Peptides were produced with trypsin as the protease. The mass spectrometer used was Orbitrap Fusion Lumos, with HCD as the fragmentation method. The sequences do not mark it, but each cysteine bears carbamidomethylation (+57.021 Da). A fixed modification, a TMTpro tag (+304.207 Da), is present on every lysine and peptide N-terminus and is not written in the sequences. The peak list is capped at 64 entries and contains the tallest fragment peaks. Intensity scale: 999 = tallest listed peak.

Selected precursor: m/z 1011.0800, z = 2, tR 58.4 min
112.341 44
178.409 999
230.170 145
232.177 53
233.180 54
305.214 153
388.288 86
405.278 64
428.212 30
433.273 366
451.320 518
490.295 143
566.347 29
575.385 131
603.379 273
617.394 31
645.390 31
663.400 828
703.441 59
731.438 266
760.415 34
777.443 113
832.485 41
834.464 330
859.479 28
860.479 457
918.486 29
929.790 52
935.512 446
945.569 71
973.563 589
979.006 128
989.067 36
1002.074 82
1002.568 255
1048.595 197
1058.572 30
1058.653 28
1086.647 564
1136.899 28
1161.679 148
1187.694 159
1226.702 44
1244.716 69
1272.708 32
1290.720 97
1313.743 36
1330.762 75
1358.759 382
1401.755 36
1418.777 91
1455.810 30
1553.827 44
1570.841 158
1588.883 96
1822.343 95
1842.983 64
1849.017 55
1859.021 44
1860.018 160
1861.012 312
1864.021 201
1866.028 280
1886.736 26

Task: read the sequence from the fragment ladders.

Precursor m/z 1011.0800 at 2+ works out to 2020.145 Da neutral mass.

We read the y series from the C-terminus, starting from water plus a proton (19.018):
y1 451.320: +432.302 = K(+304.21)
y2 566.347: +115.027 = D
y3 663.400: +97.053 = P
y4 777.443: +114.043 = N
y5 834.464: +57.021 = G
y6 935.512: +101.048 = T
y7 1048.595: +113.083 = L/I
y8 1161.679: +113.084 = L/I
y9 1290.720: +129.041 = E
y10 1418.777: +128.057 = Q
y12 1588.883: +170.106 = a gap that fits A + V, or G + L/I (order open)
Last y -> MH+ (whole peptide): 432.27 = Q with the terminal +304.21

From the N-terminus, the b series, with one proton (1.007) as its origin:
b1 433.273: +432.266 = Q with the terminal +304.21
b2 490.295: +57.022 = G
b3 603.379: +113.084 = L/I
b4 731.438: +128.059 = Q
b5 860.479: +129.041 = E
b6 973.563: +113.084 = L/I
b7 1086.647: +113.084 = L/I
b8 1187.694: +101.047 = T
b9 1244.716: +57.022 = G
b10 1358.759: +114.043 = N
b11 1455.810: +97.051 = P
b12 1570.841: +115.031 = D
The whole peptide (MH+ - H2O) lies 432.30 above the last b ion, matching K(+304.21)

With a calculated mass of 2020.145 Da, QGLQELITGNPDK is the matched peptide. The mass differences alone cannot distinguish L from I.

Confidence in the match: secure
Peak assignments: 451.320 [y1], 566.347 [y2], 663.400 [y3], 777.443 [y4], 834.464 [y5], 935.512 [y6], 1048.595 [y7], 1161.679 [y8], 1290.720 [y9], 1418.777 [y10], 1588.883 [y12], 433.273 [b1], 490.295 [b2], 603.379 [b3], 731.438 [b4], 860.479 [b5], 973.563 [b6], 1086.647 [b7], 1187.694 [b8], 1244.716 [b9], 1358.759 [b10], 1455.810 [b11], 1570.841 [b12], 645.390 [y3-H2O], 760.415 [y4-NH3], 918.486 [y6-NH3], 1272.708 [y9-H2O], 1401.755 [y10-NH3], 1226.702 [b9-H2O], 405.278 [a1], 575.385 [a3], 703.441 [a4], 832.485 [a5], 945.569 [a6], 1058.653 [a7], 1330.762 [a10], 1002.074 [precursor-H2O++], 1002.568 [precursor-NH3++], 428.212 [int GLQE], 305.214 [whole tag]